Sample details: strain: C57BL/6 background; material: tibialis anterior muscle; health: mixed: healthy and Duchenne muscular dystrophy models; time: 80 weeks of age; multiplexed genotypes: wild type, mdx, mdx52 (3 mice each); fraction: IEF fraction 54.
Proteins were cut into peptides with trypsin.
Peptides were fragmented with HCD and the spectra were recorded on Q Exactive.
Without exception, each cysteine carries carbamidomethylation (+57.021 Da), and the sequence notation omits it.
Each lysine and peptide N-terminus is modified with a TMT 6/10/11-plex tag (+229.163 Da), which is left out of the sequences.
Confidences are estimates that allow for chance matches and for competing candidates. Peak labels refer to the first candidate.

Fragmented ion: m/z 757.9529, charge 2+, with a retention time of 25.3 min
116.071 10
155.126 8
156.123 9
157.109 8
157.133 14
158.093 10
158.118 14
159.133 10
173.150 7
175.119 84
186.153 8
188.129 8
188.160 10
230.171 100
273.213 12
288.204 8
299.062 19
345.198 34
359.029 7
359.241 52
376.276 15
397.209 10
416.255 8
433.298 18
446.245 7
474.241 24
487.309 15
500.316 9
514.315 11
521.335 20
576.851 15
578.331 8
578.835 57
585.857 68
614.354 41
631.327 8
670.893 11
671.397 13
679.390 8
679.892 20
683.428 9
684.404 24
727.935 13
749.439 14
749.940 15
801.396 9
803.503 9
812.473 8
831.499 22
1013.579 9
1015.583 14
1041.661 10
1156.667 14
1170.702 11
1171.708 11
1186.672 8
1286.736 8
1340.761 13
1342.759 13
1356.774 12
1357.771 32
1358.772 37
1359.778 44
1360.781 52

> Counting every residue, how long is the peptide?
Number of residues: 9.

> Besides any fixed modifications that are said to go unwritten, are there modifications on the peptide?
Modifications to report: none.

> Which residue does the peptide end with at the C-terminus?
Arginine [R].

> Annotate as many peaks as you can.
175.119 y1 +R; 288.204 y2 +I; 359.241 y3 +A; 684.404 y6 +PVE; 1041.661 y7 +K; 521.335 y7++; 1170.702 y8 +E; 585.857 y8++; 345.198 b1 +D; 474.241 b2 +E; 831.499 b3 +K; 514.315 b5++ +PV; 1156.667 b6 +E; 578.835 b6++; 614.354 b7++ +A; 670.893 b8++ +I; 157.109 y1-H2O; 158.093 y1-NH3; 576.851 y8-H2O++; 446.245 a2; 803.503 a3; 749.439 prec-NH3++; 397.209 internal PVEA; 487.309 internal EK; 683.428 internal EKPV; 230.171 cleaved tag; 671.397 b8++ 13C; 749.940 prec-NH3++ 13C; 1171.708 y8 13C

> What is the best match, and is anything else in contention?
DEKPVEAIR
ID confidence: near certain

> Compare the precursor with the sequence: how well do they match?
Taking 757.9508 as the calculated m/z, the error equals +2.8 ppm.